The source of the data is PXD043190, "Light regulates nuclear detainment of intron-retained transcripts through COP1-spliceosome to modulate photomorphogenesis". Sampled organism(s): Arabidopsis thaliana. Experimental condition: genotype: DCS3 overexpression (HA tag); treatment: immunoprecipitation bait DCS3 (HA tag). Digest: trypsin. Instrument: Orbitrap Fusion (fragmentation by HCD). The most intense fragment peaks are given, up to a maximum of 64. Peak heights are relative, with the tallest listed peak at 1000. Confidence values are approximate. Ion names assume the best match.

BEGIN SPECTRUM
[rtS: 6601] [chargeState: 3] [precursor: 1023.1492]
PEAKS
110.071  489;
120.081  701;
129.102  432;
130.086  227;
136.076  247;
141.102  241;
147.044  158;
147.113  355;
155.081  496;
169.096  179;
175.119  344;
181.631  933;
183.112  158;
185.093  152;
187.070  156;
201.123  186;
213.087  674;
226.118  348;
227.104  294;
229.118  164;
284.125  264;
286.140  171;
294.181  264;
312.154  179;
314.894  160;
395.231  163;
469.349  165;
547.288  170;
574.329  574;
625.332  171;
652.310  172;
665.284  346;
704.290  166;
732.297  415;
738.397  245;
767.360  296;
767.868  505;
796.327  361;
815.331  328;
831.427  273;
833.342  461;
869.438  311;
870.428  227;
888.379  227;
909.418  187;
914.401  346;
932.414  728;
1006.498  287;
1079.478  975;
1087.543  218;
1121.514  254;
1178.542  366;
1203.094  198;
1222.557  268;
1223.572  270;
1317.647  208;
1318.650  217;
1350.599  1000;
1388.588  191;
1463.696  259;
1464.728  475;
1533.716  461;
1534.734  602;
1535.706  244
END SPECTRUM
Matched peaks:
147.113	y1 +K
294.181	y2 +F
395.231	y3 +T
738.397	y6 +LTE
869.438	y7 +M
1006.498	y8 +H
1121.514	y9 +D
1222.557	y10 +T
1533.716	y13 +PDV
767.360	y13++
732.297	b7
833.342	b8 +T
932.414	b9 +V
1079.478	b10 +F
1178.542	b11 +V
1350.599	b13 +GD
1463.696	b14 +L
1534.734	b15 +A
767.868	b15++
129.102	y1-H2O
130.086	y1-NH3
652.310	y11-H2O++
815.331	b8-H2O
914.401	b9-H2O
155.081	a2
284.125	a3
141.102	int. AP-CO
169.096	int. AP
183.112	int. TV-H2O
185.093	int. PD-CO
187.070	int. EG
201.123	int. TV
213.087	int. PD
227.104	int. PE
229.118	int. DL
286.140	int. GDL
312.154	int. PDV
110.071	imm. H
120.081	imm. F
Proposed sequence: [-17.0265]-QAEGPEHTVFVGDLAPDVTDHMLTETFK (confidence 99%)
Mods: cyclisation to pyroglutamate on the N-terminus
Formula: C136H203N33O46S
Calculated mass: 3066.4281 Da
Mass error: -0.7 ppm
Intensity explained: 67%
Cleavages seen: 16 of 27
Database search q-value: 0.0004